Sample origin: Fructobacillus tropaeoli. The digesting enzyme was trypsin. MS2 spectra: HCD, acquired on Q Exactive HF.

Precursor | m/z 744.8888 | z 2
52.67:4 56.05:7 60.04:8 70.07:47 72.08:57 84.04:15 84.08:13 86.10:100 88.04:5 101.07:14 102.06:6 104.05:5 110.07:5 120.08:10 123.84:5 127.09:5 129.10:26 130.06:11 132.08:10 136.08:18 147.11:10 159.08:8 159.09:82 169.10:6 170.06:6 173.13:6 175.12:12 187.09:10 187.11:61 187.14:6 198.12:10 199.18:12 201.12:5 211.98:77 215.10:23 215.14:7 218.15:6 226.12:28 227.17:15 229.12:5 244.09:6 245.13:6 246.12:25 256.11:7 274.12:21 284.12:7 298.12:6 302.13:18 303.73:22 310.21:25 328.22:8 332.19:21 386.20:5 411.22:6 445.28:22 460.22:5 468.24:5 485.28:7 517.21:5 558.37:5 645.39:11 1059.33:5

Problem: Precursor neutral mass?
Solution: Using (m/z − 1.00728) × 2, the mass is 1487.763 Da.

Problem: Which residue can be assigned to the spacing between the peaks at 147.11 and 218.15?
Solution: Subtraction gives 71.04, which matches the residue mass of alanine (A) (71.04).

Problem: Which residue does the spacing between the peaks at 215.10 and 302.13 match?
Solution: With a residue mass of 87.03, serine (S) matches the gap of 87.03.

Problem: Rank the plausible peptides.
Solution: DVSWQDISILNAK [99%]

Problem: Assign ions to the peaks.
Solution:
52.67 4 unknown
56.05 7 unknown
60.04 8 S immonium
70.07 47 unknown
72.08 57 V immonium
84.04 15 Q-NH3 immonium
84.08 13 K-NH3 immonium
86.10 100 L/I immonium
88.04 5 a1
101.07 14 Q immonium
102.06 6 unknown
104.05 5 unknown
110.07 5 unknown
120.08 10 unknown
123.84 5 unknown
127.09 5 unknown
129.10 26 y1-H2O
130.06 11 unknown
132.08 10 unknown
136.08 18 unknown
147.11 10 y1
159.08 8 unknown
159.09 82 W immonium
169.10 6 unknown
170.06 6 unknown
173.13 6 unknown
175.12 12 unknown
187.09 10 unknown
187.11 61 a2
187.14 6 unknown
198.12 10 unknown
199.18 12 internal IL-CO
201.12 5 y2-NH3
211.98 77 unknown
215.10 23 b2
215.14 7 unknown
218.15 6 y2
226.12 28 unknown
227.17 15 internal IL
229.12 5 internal DI
244.09 6 internal QD
245.13 6 unknown
246.12 25 internal SW-CO
256.11 7 internal SW-H2O
274.12 21 internal SW
284.12 7 b3-H2O
298.12 6 unknown
302.13 18 b3
303.73 22 unknown
310.21 25 unknown
328.22 8 unknown
332.19 21 y3
386.20 5 unknown
411.22 6 unknown
445.28 22 y4
460.22 5 unknown
468.24 5 unknown
485.28 7 unknown
517.21 5 internal SWQD
558.37 5 y5
645.39 11 y6
1059.33 5 unknown

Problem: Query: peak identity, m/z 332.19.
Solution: What appears at m/z 332.19 is y3, namely the last 3 residues (NAK), charge 1+.

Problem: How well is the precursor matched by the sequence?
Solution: The calculated m/z is 744.8883, so the error is +0.7 ppm.

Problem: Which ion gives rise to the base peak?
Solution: The peak at m/z 86.10 is L/I immonium: the immonium ion of leucine or isoleucine.